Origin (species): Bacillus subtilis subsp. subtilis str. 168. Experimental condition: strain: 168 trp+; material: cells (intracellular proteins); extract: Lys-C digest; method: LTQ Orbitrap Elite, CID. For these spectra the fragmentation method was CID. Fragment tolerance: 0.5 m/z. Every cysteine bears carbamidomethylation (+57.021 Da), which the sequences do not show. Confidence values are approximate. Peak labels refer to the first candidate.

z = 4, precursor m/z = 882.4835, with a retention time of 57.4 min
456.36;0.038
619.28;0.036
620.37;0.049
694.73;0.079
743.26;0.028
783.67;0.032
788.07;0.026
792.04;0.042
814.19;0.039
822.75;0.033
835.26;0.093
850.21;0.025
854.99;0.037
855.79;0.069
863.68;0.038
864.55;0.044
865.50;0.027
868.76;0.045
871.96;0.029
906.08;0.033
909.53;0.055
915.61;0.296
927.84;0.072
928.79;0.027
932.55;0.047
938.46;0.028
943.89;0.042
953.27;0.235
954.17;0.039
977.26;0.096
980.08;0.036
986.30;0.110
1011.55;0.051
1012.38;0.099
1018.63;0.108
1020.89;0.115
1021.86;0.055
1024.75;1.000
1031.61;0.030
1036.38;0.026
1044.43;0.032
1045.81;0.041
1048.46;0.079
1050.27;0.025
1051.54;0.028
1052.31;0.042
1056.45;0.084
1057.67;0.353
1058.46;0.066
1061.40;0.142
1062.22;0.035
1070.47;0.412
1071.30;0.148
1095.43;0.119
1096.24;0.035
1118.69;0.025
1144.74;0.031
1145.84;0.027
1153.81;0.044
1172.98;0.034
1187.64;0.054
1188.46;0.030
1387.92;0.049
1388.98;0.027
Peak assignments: y9 = 1024.75 | b19(2+) = 1070.47 | b28(3+) = 1057.67 | b24(3+) = 915.61 | b25(3+) = 953.27 | b19-H2O(2+) or b19-NH3(2+) = 1061.40 | y29(3+) = 1095.43 | b18(2+) = 1020.89 | y18(2+) = 986.30 | b17(2+) or y18-H2O(2+) = 977.26 | b22(3+) = 835.26 | y12 = 1387.92 | y10 = 1153.81 | y4 = 456.36 | y7 = 783.67 | y12 isotope = 1388.98 | b20(2+) = 1118.69
Interpretation: EIQVEDVRRVMEAAQVVSVPHEQLIVDVIPK selected as M+1 (prob. 60%); alternatively EIQ(deam)VEDVRRVMEAAQVVSVPHEQLIVDVIPK (prob. 10%); alternatively EIQVEDVRRVMEAAQ(deam)VVSVPHEQLIVDVIPK (prob. 5%); alternatively another sequence or form (prob. 25%)
Observed mass: 3525.905 Da (M+1 peak)